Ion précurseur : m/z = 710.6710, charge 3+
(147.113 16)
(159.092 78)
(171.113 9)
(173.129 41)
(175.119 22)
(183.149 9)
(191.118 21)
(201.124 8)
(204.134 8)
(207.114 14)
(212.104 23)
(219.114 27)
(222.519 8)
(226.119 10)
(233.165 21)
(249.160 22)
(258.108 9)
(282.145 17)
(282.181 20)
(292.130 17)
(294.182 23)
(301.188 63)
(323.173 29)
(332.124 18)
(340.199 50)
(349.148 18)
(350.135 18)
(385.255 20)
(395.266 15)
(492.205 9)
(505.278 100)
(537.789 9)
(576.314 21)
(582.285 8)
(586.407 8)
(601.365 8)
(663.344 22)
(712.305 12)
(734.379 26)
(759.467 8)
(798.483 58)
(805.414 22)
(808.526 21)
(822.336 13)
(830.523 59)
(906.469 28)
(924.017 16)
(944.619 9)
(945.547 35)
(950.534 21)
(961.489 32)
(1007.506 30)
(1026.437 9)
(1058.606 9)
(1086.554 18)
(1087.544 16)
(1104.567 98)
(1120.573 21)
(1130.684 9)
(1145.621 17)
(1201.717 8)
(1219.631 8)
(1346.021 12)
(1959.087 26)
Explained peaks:
ion	m/z
y2 +KF	294.18
y4 +PN	505.28
y5 +A	576.31
y6 +S	663.34
y7 +A	734.38
y8 +A	805.41
y9 +T	906.47
y10 +T	1007.51
y11 +P	1104.57
b3 +FSD	350.14
b5 +AA	492.21
b7 +GY	712.31
b9 +QW	1026.44
y6-H2O^2	323.17
y11-H2O	1086.55
y11-NH3	1087.54
b3-H2O	332.12
b8-H2O	822.34
a2	207.11
internal PN	212.10
internal DAA	258.11
internal YQ	292.13
internal PNK	340.20
internal GYQ	349.15
imm(W)	159.09
Assignment: FSDAAGYQWPTTAASAPNKF 0.99
PTMs: none | Formula: C98H136N24O30 | Monoisotopic mass: 2128.9854 Da | Matched intensity: 49% | Cleavages seen: 12 of 19 | Taxon: Verticillium dahliae | Neutral mass: 2128.991 Da

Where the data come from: This one is from Verticillium dahliae JR2. Experimental condition: strain: JR2; material: mycelium; medium: potato dextrose medium; time: 72 h growth; extract: GFP-Trap affinity pull-down. The protein sample was treated with trypsin for digestion. Run on Q Exactive HF. Note that fragments of known charge are reported as if singly charged.